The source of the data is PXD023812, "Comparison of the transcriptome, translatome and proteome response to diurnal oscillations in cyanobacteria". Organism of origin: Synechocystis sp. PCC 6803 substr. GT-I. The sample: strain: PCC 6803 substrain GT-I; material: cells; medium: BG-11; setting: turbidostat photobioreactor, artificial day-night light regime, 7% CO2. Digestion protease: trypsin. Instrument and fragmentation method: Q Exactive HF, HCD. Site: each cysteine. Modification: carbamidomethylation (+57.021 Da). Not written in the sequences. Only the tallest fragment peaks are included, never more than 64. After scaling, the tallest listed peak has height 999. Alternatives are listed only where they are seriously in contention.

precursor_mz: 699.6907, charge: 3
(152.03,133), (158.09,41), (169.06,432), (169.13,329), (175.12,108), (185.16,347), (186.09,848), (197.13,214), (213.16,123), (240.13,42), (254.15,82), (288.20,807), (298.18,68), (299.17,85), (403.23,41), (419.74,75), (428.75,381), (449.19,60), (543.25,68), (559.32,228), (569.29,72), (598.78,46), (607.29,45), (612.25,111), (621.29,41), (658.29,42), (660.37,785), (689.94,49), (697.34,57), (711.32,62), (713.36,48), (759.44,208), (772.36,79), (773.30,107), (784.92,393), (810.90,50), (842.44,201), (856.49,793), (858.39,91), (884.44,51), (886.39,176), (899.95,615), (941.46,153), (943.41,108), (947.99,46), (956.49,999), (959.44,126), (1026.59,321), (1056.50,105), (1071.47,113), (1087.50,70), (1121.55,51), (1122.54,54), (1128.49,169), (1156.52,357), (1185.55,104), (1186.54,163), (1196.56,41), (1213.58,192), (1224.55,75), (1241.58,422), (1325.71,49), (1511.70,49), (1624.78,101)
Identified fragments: 175.12 y1 +R | 288.20 y2 +L | 403.23 y3 +D | 559.32 y5 +GV | 660.37 y6 +T | 759.44 y7 +V | 856.49 y8 +P | 428.75 y8²⁺ | 1026.59 y10 +GL | 1325.71 y13 +PSN(deam) | 784.92 y15²⁺ +SR | 842.44 y16²⁺ +D | 899.95 y17²⁺ +D | 956.49 y18²⁺ +L | 186.09 b2 +GQ | 299.17 b3 +L | 772.36 b7 | 1071.47 b10 +PSN(deam) | 1128.49 b11 +G | 1241.58 b12 +L | 621.29 b12²⁺ | 419.74 y8-H2O²⁺ | 169.06 b2-NH3 | 1224.55 b12-NH3 | 158.09 a2 | 1213.58 a12 | 169.13 int(PV-CO) | 197.13 int(PV) | 298.18 int(PVT) | 569.29 int(PVTGVD)
First choice: GQLDDSRPSN(deam)GLPVTGVDLR
Estimated probability: 95%
Mods: deamidation on N10
Formula: C87H145N27O33
Calculated monoisotopic mass: 2096.0498 Da
Precursor error: +0.2 ppm
Explained intensity: 73%
Cleavages seen: 14 of 19
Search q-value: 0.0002
Source protein: Sll1289 protein (sll1289, P73178)
Location: 138-157
Neutral mass: 2096.050 Da